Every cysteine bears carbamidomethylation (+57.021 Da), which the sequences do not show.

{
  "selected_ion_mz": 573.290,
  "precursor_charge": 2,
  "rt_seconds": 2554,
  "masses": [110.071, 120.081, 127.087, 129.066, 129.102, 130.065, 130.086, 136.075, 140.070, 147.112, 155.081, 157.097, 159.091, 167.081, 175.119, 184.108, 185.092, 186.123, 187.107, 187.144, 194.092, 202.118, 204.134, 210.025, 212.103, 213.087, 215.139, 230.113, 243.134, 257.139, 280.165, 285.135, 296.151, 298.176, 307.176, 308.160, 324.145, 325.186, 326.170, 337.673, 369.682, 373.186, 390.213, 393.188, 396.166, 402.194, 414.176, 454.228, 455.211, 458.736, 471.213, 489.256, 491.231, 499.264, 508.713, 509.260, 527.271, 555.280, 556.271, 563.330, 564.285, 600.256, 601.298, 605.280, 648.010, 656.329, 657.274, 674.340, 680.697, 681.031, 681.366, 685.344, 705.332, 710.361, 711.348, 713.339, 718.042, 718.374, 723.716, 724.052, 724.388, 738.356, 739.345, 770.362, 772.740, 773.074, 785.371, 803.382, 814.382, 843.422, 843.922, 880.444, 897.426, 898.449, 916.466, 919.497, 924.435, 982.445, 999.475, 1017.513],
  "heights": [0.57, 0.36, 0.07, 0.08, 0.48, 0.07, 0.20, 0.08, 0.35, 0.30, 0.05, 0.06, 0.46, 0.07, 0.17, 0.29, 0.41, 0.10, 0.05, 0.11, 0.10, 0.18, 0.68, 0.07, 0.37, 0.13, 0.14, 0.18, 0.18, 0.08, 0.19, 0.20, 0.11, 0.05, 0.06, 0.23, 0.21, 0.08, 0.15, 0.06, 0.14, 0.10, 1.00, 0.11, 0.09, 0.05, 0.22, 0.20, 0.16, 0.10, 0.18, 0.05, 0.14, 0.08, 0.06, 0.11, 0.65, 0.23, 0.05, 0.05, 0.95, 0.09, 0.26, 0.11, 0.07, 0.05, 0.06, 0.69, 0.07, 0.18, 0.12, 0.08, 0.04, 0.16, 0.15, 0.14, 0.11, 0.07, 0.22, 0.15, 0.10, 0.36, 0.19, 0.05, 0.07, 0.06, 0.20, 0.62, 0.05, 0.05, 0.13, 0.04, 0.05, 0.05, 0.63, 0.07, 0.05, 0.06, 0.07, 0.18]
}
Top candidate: QTLEFHWGK (very high, 99%)
Calculated monoisotopic mass: 1144.5665 Da | Share of listed intensity explained: 71% | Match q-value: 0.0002 | Neutral mass: 1144.565 Da | Residues the ladder does not order: none
Interpreted peaks:
mz,ion
390.213,y3
564.285,prec-H2O^2
674.340,y5
204.134,y2
527.271,y4
916.466,y7
803.382,y6
110.071,imm. H
129.102,y1-H2O
159.091,imm. W
212.103,b2-H2O
738.356,b6-H2O
120.081,imm. F
147.112,y1
601.298,b5-H2O
414.176,int. EFH
324.145,int. HW
130.086,y1-NH3
785.371,y6-H2O
285.135,int. FH
454.228,b4-H2O
739.345,b6-NH3
1017.513,y8
202.118,a2
243.134,int. LE
230.113,b2
471.213,int. FHW
455.211,b4-NH3
326.170,b3-NH3
491.231,b8-H2O^2
369.682,b6-H2O^2
215.139,int. TL
213.087,b2-NH3
393.188,y6-H2O^2
509.260,y8^2
187.144,int. TL-CO
296.151,int. HW-CO
458.736,y7^2
373.186,y3-NH3
186.123,y2-H2O
600.256,int. EFHW
396.166,int. EFH-H2O
325.186,b3-H2O
257.139,int. FH-CO
999.475,b8
337.673,y5^2
982.445,b8-NH3
402.194,y6^2
898.449,y7-H2O
187.107,y2-NH3
924.435,b7-H2O

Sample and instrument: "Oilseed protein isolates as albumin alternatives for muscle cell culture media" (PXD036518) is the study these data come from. Recorded for this sample: organism: Brassica napus; material: rapeseed protein isolate; extract: alkaline extraction, acid precipitation, soluble at pH 7.2, ultrafiltration 3 kDa. The proteins were cleaved with trypsin. MS2 spectra: HCD, acquired on Orbitrap Exploris 480.